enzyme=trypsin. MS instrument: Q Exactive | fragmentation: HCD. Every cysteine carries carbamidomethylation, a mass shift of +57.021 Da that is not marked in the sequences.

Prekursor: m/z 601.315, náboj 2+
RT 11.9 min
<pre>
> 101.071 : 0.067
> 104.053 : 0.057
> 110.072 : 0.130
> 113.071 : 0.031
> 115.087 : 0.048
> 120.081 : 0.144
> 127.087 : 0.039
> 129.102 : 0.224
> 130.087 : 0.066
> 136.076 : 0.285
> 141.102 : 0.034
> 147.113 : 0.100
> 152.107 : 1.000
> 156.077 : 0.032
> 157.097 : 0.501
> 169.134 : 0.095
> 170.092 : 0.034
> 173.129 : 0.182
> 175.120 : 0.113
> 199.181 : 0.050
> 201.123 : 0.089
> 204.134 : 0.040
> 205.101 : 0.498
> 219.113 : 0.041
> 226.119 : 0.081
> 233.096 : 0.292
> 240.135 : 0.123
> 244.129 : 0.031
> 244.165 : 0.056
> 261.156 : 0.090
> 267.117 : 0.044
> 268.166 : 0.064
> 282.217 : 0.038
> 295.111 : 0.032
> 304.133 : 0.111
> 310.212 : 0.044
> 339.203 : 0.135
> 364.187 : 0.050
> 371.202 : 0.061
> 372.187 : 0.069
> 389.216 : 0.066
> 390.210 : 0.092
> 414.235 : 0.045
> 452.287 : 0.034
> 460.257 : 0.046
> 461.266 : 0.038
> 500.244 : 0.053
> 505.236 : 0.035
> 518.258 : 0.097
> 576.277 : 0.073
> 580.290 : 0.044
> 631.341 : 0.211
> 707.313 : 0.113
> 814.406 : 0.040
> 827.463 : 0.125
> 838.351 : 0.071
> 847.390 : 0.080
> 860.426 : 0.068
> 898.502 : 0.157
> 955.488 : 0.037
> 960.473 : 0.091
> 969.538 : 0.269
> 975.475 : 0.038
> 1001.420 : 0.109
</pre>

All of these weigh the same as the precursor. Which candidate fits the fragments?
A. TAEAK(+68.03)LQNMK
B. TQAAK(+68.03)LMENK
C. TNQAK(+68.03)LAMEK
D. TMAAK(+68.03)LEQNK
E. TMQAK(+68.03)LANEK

D, i.e. TMAAK(+68.03)LEQNK. Matched b and y ions per candidate: 1 for A, 3 for B, 1 for C, 11 for D and 4 for E.

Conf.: 99%
Assignments:
m/z 101.071: immonium Q
m/z 104.053: immonium M
m/z 129.102: y1-H2O
m/z 130.087: y1-NH3
m/z 147.113: y1
m/z 205.101: a2
m/z 233.096: b2
m/z 244.129: y2-NH3
m/z 261.156: y2
m/z 304.133: b3
m/z 339.203: int. AAK(+68.03)
m/z 371.202: y3-H2O
m/z 372.187: y3-NH3
m/z 389.216: y3
m/z 414.235: y6++
m/z 452.287: int. AAK(+68.03)L
m/z 500.244: y4-H2O
m/z 518.258: y4
m/z 631.341: y5
m/z 827.463: y6
m/z 898.502: y7
m/z 969.538: y8